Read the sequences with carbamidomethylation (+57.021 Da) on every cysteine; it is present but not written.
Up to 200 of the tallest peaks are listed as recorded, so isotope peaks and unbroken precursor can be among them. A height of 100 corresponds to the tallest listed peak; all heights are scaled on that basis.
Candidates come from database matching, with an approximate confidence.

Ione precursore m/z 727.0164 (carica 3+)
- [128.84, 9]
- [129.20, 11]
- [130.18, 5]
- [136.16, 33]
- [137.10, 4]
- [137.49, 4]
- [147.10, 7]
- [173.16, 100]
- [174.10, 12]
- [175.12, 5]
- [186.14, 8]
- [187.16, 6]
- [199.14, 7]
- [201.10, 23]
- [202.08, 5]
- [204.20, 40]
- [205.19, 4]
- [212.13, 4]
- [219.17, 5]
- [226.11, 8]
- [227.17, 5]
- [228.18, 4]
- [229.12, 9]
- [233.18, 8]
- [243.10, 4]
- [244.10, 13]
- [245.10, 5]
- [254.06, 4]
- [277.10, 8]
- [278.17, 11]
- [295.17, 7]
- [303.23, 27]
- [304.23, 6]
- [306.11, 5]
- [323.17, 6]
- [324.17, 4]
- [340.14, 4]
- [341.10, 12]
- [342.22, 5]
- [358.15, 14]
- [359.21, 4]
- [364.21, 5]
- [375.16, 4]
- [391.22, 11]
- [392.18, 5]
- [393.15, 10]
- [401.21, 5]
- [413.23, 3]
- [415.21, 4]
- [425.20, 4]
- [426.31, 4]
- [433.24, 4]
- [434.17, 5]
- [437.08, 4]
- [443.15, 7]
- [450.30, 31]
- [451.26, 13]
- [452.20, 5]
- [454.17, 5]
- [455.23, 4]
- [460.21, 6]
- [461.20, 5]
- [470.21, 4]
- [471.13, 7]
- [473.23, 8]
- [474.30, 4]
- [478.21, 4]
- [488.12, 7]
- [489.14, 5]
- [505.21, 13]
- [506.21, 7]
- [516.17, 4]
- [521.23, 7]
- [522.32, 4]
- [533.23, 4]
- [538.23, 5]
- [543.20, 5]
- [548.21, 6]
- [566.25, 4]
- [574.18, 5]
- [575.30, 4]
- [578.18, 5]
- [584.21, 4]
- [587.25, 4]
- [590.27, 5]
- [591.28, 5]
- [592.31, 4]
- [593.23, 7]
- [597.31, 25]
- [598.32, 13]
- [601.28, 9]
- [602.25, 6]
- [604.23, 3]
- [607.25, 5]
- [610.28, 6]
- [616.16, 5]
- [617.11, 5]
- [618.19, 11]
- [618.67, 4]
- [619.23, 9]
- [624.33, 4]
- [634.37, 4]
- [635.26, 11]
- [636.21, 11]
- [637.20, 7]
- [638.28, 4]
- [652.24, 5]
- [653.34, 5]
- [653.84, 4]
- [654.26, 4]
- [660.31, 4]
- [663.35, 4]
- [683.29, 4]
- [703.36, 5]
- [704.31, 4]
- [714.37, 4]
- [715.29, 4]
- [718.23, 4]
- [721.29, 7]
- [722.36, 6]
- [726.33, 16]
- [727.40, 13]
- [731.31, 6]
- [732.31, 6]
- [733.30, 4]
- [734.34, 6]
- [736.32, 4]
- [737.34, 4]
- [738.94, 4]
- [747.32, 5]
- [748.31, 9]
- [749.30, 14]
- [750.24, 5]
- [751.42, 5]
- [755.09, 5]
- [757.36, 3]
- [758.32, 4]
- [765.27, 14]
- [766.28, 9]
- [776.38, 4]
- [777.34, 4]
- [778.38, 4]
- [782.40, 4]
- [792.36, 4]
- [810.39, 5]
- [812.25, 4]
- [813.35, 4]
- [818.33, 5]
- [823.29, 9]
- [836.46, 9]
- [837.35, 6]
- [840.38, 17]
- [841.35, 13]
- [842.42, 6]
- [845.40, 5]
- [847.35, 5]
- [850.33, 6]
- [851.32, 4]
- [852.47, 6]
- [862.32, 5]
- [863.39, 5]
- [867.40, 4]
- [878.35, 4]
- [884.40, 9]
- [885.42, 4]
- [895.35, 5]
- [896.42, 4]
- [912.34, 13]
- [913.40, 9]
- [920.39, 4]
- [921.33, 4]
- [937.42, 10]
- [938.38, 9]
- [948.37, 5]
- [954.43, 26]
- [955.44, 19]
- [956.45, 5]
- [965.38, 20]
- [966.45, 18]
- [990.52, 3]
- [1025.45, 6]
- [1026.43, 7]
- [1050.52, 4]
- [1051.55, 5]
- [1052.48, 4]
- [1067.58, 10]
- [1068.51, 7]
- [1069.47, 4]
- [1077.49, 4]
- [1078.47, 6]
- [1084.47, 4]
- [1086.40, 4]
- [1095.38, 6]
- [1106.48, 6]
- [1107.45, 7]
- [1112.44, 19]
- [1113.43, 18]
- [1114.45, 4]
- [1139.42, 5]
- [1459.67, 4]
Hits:
1) SLYNDKDEFLNNEFFVGK	99%
Elemental formula: C100H143N23O32
Theoretical neutral mass: 2178.0269 Da
Bonds covered: 13 of 17
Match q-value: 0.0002
Taxon: Trichodesmium erythraeum
Neutral mass: 2178.027 Da
Peaks accounted for: 136.16 Imm-Y, 147.10 y1, 173.16 a2, 186.14 y2-18, 201.10 b2, 204.20 y2, 303.23 y3, 450.30 y4, 451.26 y4+i, 478.21 b4, 593.23 b5, 597.31 y5, 598.32 y5+i, 823.29 y7-17, 836.46 b7, 840.38 y7, 937.42 y8-17 or a8, 954.43 y8, 955.44 y8+i, 965.38 b8, 1067.58 y9, 1068.51 y9+i, 1112.44 b9

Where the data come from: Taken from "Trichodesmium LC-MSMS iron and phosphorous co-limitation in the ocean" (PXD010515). The sample material stems from Trichodesmium erythraeum IMS101. Sample conditions: strain: IMS101. The digesting enzyme was trypsin. For these measurements the instrument was Orbitrap Fusion. The fragment scans are low resolution (about ±0.5 m/z).